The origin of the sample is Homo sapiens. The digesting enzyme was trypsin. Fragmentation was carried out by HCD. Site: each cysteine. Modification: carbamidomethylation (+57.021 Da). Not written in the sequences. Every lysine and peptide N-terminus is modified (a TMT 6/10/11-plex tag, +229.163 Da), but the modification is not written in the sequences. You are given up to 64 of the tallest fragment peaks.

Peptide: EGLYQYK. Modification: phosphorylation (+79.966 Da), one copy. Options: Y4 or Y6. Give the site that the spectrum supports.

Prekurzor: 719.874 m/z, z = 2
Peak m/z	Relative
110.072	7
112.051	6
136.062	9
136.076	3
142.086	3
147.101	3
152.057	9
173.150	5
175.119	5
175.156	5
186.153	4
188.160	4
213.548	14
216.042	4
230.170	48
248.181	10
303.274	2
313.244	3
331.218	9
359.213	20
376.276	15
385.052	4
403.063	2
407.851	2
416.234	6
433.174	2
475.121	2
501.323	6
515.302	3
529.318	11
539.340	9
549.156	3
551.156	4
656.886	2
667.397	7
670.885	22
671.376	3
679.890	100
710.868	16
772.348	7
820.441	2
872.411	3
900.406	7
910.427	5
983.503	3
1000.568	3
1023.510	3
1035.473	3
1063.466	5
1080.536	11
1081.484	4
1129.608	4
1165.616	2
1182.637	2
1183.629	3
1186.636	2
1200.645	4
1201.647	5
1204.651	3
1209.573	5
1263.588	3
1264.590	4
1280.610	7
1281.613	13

Modified at Y4: EGLY[+79.9663]QYK. Placement on Y4 fits y2 at 539.340, y3 at 667.397 and b5 at 900.406; placement on Y6 does not.

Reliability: 99%
Annotated peaks:
* 376.28 = y1
* 539.34 = y2
* 667.40 = y3
* 910.43 = y4
* 1023.51 = y5
* 1080.54 = y6
* 359.21 = b1
* 416.23 = b2
* 529.32 = b3
* 772.35 = b4
* 900.41 = b5
* 1063.47 = b6
* 331.22 = a1
* 501.32 = a3
* 872.41 = a5
* 1035.47 = a6
* 670.89 = precursor-H3PO4++
* 710.87 = precursor-H2O++
* 136.08 = Imm-Y
* 216.04 = Imm-Y(ph)
* 230.17 = whole tag